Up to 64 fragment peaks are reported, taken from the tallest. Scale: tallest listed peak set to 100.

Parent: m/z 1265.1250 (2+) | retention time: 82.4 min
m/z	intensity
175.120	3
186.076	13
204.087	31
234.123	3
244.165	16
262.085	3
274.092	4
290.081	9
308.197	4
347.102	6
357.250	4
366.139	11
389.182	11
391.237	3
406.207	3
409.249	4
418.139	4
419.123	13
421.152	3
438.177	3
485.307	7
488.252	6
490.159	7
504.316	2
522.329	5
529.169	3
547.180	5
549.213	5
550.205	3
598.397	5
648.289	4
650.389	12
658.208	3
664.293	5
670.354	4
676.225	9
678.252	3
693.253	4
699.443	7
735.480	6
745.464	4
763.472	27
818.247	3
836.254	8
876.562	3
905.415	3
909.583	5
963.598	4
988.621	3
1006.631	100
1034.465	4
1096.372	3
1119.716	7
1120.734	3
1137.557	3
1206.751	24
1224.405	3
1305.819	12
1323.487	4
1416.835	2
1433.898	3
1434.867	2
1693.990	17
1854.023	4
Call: C(cam)EEAGEC(cam)PYQVSLPPLTIQLPK [0.99]
Modifications: carbamidomethylation on C1 and carbamidomethylation on C7
Formula: C111H177N27O36S2
Share of listed intensity explained: 67%
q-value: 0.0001
Protein: Fibroleukin (FGL2, Q14314)
Residues: 49-70
Protein's organism: Homo sapiens
Measured neutral mass: 2528.235 Da
Order not shown by the fragments: C1-E2, P8-Y9, P15-L16, P21-K22
Fragment matches: y2+ = 244.165 | y3+ = 357.250 | y4+ = 485.307 | y5+ = 598.397 | y6+ = 699.443 | y8+ = 909.583 | y9+ = 1006.631 | y10+ = 1119.716 | y11+ = 1206.751 | y12+ = 1305.819 | y15+ = 1693.990 | y16+ = 1854.023 | b2+ = 290.081 | b3+ = 419.123 | b4+ = 490.159 | b5+ = 547.180 | b6+ = 676.225 | b7+ = 836.254 | b9+ = 1096.372 | b11+ = 1323.487 | y9-H2O+ = 988.621 | y13-NH3+ = 1416.835 | b5-H2O+ = 529.169 | b6-H2O+ = 658.208 | b7-H2O+ = 818.247 | a2+ = 262.085 | LPP internal = 308.197 | GEC(cam) internal = 347.102 | PYQ internal = 389.182 | AGEC(cam) internal = 418.139 | C(cam)PY internal = 421.152 | PYQV internal = 488.252 | PPLTI internal = 522.329 | C(cam)PYQ internal = 549.213 | PPLTIQ internal = 650.389

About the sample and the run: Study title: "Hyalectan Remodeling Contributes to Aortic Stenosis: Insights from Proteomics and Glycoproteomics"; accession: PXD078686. The material is from Homo sapiens. Conditions of this sample: material: aortic valve leaflet; extract: 4 M guanidine hydrochloride extract (core matrisome), deglycosylated. Enzyme: trypsin. Spectra were recorded on Q Exactive HF using HCD fragmentation.